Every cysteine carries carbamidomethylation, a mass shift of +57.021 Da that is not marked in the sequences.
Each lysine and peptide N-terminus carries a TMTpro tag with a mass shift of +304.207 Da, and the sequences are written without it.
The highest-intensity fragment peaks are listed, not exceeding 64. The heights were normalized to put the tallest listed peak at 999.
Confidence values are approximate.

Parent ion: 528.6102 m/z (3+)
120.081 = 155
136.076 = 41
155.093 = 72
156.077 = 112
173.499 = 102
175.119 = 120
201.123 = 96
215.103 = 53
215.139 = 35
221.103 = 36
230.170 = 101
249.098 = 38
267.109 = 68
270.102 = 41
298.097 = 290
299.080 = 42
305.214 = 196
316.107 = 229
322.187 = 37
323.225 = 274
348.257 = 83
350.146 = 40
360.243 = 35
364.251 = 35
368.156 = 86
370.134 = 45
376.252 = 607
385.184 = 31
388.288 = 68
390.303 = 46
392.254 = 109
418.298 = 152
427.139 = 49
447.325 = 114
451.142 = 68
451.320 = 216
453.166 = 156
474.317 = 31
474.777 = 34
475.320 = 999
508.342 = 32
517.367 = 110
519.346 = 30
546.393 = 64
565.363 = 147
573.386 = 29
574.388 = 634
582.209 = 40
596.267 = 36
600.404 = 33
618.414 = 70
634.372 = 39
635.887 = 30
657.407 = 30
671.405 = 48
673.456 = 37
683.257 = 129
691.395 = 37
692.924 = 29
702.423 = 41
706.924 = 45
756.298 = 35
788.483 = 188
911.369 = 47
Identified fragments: 156.077 y1 +H, 316.107 y2 +C, 453.166 y3 +H, 582.209 y4 +E, 683.257 y5 +T, 911.369 y7 +DI, 376.252 b1 +A, 475.320 b2 +V, 574.388 b3 +V, 673.456 b4 +V, 788.483 b5 +D, 298.097 y2-H2O, 348.257 a1, 447.325 a2, 546.393 a3, 215.103 internal-VD, 215.139 internal-IT, 249.098 internal-EH-H2O, 267.109 internal-EH, 350.146 internal-TEH-H2O, 368.156 internal-TEH, 427.139 internal-EHC, 305.214 cleaved tag
Potential peptides:
* AVVVDITEHCH - very strong, 99%
Modified residues: only the fixed ones
Error: -0.7 ppm
Explained intensity: 60%
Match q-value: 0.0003
Source protein: High affinity copper uptake protein 1 (Slc31a1, Q9JK41)
Residues: 177-187

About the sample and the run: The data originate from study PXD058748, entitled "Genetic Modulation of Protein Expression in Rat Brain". Sample source (organism): Rattus norvegicus. Sample conditions: material: whole brain. Digestion: trypsin. Spectra were recorded on Orbitrap Fusion using HCD fragmentation.